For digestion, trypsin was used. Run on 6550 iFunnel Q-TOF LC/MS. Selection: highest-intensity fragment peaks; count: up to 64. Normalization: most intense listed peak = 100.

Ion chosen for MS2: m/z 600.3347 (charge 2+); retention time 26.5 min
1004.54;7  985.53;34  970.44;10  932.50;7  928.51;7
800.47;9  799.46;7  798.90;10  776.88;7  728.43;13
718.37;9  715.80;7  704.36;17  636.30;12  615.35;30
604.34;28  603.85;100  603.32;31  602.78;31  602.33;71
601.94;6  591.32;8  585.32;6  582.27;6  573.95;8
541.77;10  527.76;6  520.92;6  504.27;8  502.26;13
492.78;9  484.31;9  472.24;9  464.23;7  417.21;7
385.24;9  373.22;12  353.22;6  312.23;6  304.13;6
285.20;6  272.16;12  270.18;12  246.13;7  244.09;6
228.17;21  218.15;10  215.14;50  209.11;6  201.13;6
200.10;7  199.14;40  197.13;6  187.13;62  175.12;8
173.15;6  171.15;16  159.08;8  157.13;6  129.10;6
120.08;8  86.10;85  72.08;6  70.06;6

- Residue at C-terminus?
  Arginine, i.e. R.

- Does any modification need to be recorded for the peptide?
  No modifications to list.

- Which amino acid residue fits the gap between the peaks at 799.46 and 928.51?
  A difference of 129.05 is observed; it matches glutamate (E), residue mass 129.04.

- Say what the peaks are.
  y1 175.12
y3 373.22
y4 502.26
y5 615.35
y6 728.43
y7 799.46
y8 928.51
y9 985.53
b2 215.14
b3 272.16
b5 472.24
b6 585.32
b2-H2O 197.13
prec-H2O++ 591.32
imm. P 70.06
imm. L/I 86.10

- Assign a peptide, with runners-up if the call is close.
  TLGEALLEPTR
Probability correct: 0.99

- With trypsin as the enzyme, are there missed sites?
  Count: 0.

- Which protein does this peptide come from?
  Phosphoribosylformylglycinamidine cyclo-ligase (purM, G4SUD1), residues 219 to 229.